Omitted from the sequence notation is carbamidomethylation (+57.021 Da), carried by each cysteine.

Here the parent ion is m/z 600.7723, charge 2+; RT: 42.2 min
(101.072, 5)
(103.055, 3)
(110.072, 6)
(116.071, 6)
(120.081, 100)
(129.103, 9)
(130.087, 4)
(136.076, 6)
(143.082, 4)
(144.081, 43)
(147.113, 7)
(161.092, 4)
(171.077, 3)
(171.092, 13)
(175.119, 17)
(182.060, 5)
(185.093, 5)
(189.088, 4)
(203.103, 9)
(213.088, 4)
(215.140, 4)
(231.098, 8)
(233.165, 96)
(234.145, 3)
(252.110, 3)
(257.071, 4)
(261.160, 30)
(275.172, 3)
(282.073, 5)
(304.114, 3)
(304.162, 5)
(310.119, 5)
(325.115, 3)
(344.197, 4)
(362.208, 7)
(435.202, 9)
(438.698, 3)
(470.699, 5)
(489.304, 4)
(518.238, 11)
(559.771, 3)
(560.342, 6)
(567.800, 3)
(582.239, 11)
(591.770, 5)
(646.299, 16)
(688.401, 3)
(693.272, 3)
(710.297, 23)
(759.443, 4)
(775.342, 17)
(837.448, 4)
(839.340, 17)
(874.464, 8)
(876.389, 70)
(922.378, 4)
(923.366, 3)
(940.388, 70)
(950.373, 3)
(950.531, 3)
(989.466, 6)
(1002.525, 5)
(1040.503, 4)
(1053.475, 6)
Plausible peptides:
- FLTEQM(+15.99)MER: probable
PTMs: oxidation on M6
Formula: C50H81N13O17S2
Explained intensity: 73%
Cleavages seen: 8 of 8
Residues the ladder does not order: none
Fragment ions:
(101.072, 5) imm Q
(103.055, 3) ?
(110.072, 6) ?
(116.071, 6) ?
(120.081, 100) imm F
(129.103, 9) ?
(130.087, 4) ?
(136.076, 6) ?
(143.082, 4) ?
(144.081, 43) ?
(147.113, 7) ?
(161.092, 4) ?
(171.077, 3) ?
(171.092, 13) ?
(175.119, 17) y1+
(182.060, 5) ?
(185.093, 5) ?
(189.088, 4) ?
(203.103, 9) internal-TE-CO
(213.088, 4) internal-TE-H2O
(215.140, 4) internal-LT
(231.098, 8) internal-TE
(233.165, 96) a2+
(234.145, 3) ?
(252.110, 3) ?
(257.071, 4) ?
(261.160, 30) b2+
(275.172, 3) ?
(282.073, 5) ?
(304.114, 3) ?
(304.162, 5) y2+
(310.119, 5) ?
(325.115, 3) ?
(344.197, 4) b3-H2O+
(362.208, 7) b3+
(435.202, 9) y3+
(438.698, 3) y7-CH4SO++
(470.699, 5) y7++
(489.304, 4) ?
(518.238, 11) y8-H2O++
(559.771, 3) ?
(560.342, 6) ?
(567.800, 3) ?
(582.239, 11) y4+
(591.770, 5) precursor-H2O++
(646.299, 16) y5-CH4SO+
(688.401, 3) ?
(693.272, 3) y5-NH3+
(710.297, 23) y5+
(759.443, 4) ?
(775.342, 17) y6-CH4SO+
(837.448, 4) ?
(839.340, 17) y6+
(874.464, 8) ?
(876.389, 70) y7-CH4SO+
(922.378, 4) y7-H2O+
(923.366, 3) y7-NH3+
(940.388, 70) y7+
(950.373, 3) ?
(950.531, 3) ?
(989.466, 6) ?
(1002.525, 5) ?
(1040.503, 4) ?
(1053.475, 6) y8+

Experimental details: The sample derives from Homo sapiens. Recorded for this sample: material: bladder tissue; method: LC-MS/MS, Q Exactive HF. Digestion enzyme: trypsin. Fragmentation mode: HCD.